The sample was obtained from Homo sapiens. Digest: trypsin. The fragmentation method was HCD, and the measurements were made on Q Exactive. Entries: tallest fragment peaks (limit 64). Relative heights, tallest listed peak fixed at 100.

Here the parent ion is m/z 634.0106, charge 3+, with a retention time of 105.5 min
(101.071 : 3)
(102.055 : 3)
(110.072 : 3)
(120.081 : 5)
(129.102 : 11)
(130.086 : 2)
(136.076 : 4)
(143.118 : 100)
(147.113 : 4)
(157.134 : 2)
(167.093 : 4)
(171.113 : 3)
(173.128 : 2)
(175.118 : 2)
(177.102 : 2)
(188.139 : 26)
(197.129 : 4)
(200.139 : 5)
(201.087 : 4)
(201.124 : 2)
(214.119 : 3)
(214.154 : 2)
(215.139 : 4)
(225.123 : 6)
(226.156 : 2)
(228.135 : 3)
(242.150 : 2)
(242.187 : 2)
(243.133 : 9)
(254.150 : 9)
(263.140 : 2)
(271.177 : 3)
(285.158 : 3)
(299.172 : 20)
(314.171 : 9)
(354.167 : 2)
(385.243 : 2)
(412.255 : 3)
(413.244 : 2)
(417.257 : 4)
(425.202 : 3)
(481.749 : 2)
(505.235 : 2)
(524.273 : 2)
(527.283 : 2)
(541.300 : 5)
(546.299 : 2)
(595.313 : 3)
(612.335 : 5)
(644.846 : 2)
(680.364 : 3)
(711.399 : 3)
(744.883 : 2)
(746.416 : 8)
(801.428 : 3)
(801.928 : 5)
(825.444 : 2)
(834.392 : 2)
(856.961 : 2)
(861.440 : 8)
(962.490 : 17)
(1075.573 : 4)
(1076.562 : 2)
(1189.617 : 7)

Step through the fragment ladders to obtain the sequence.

In neutral form, the 3+ precursor at m/z 634.0106 has a mass of 1899.010 Da.

Starting from water plus a proton (19.018), the y series reads from the C-terminus:
y1 147.113: +128.095 = K
y3 417.257: +270.144 = a gap that may be N + R (this step gives no order)
y4 546.299: +129.042 = E
y6 746.416: +200.117 = a gap that may be L/I + S, or T + V (this step gives no order)
y7 861.440: +115.024 = D
y8 962.490: +101.050 = T
y9 1075.573: +113.083 = L/I
y10 1189.617: +114.044 = N
Delta mass, final y ion to intact peptide (MH+): 710.40 = residues not identified by this step

b-ion ladder, read starting at the N-terminus, from a single proton (1.007):
b1 171.113: +170.106 = L/I with the terminal +57.02
b2 299.172: +128.059 = Q
b3 412.255: +113.083 = L/I
b4 541.300: +129.045 = E
b5 612.335: +71.035 = A
b6 711.399: +99.064 = V
b7 825.444: +114.045 = N

Together the steps give [+57.0215]-LQLEAVNLTD<gap 200.117>E<gap 270.144>K, with each open stretch written as its mass. I and L are not distinguished.

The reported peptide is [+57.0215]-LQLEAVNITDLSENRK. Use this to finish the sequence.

The gap of 200.117 is LS, calculated 200.116.
The gap of 270.144 is NR, calculated 270.144.
The peptide's calculated mass is 1899.006 Da.

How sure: high, 90%
Ions assigned:
143.12 a(1)
299.17 b(2)
962.49 y(8)
129.10 y(1)-18
243.13 LE internal
314.17 LEA internal
746.42 y(6)
861.44 y(7)
1189.62 y(10)
225.12 LE-18 internal
612.34 b(5)
200.14 NI-28 internal
801.93 y(14)^2 13C
541.30 b(4)
197.13 IT-18 internal
215.14 IT internal
201.09 EA internal
417.26 y(3)
147.11 y(1)
1075.57 y(9)
595.31 y(10)^2
801.43 y(14)^2
214.12 VN internal
228.14 NI internal
412.26 b(3)
285.16 AVN internal
101.07 imm Q
171.11 b(1)
711.40 b(6)
271.18 a(2)
680.36 y(12)^2
102.06 imm E
214.15 QL-28 internal
744.88 y(13)^2
130.09 y(1)-17
546.30 y(4)
644.85 y(11)^2
201.12 LS internal
173.13 LS-28 internal
242.15 QL internal
524.27 b(4)-17
481.75 y(8)^2
825.44 b(7)